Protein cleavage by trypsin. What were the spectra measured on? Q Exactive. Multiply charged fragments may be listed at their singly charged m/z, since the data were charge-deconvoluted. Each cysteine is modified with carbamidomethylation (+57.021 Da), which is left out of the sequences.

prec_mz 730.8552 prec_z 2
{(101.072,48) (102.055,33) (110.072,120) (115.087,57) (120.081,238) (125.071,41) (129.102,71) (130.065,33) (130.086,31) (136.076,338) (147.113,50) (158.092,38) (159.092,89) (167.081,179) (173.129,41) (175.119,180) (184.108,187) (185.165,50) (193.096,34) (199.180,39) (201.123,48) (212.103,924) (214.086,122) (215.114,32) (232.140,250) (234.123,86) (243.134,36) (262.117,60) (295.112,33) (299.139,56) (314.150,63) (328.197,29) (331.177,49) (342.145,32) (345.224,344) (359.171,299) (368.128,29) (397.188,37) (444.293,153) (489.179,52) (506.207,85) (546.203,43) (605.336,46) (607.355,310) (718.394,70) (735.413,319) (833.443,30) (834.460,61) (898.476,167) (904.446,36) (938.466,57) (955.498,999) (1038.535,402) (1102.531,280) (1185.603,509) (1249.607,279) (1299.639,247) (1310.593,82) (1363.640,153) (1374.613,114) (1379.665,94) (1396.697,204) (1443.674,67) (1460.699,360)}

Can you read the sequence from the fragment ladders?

Precursor record: m/z 730.8552 | charge 2+ | neutral mass 1459.696 Da.

Here is the y series, read from the C-terminus and starting from water plus a proton (19.018):
y1 175.119: +156.101 = R
y2 232.140: +57.021 = G
y3 345.224: +113.084 = L/I
y4 444.293: +99.069 = V
y5 607.355: +163.062 = Y
y6 735.413: +128.058 = Q
y7 898.476: +163.063 = Y
y8 955.498: +57.022 = G
y9 1102.531: +147.033 = M(+15.99)
y10 1249.607: +147.076 = F
y11 1363.640: +114.033 = N
The whole peptide (MH+) lies 97.06 above the last y ion, matching P

We read the b series from the N-terminus, starting from a proton (1.007):
b2 212.103: +211.096 = tentatively N + P, order unknown
b3 359.171: +147.068 = F
b4 506.207: +147.036 = M(+15.99)

Calculated mass 1459.692 Da; matched peptide PNFM(+15.99)GYQYVLGR. The steps do not tell L from I, so the letters chosen there are not shown by the ladders.

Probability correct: 99%
Interpreted peaks:
- immonium Q, 101.072
- immonium F, 120.081
- immonium Y, 136.076
- y1-NH3, 158.092
- y1, 175.119
- a2, 184.108
- b2, 212.103
- y2-NH3, 215.114
- y2, 232.140
- NF-CO internal, 234.123
- NF internal, 262.117
- FM(+15.99) internal, 295.112
- y3-NH3, 328.197
- a3, 331.177
- b3-NH3, 342.145
- y3, 345.224
- b3, 359.171
- M(+15.99)GY internal, 368.128
- y4, 444.293
- b4-NH3, 489.179
- b4, 506.207
- b5-NH3, 546.203
- y5, 607.355
- y6-NH3, 718.394
- y6, 735.413
- y7, 898.476
- y8-NH3, 938.466
- y8, 955.498
- y9-CH4SO, 1038.535
- y9, 1102.531
- y10-CH4SO, 1185.603
- y10, 1249.607
- y11-CH4SO, 1299.639
- y11, 1363.640
- parent, 1460.699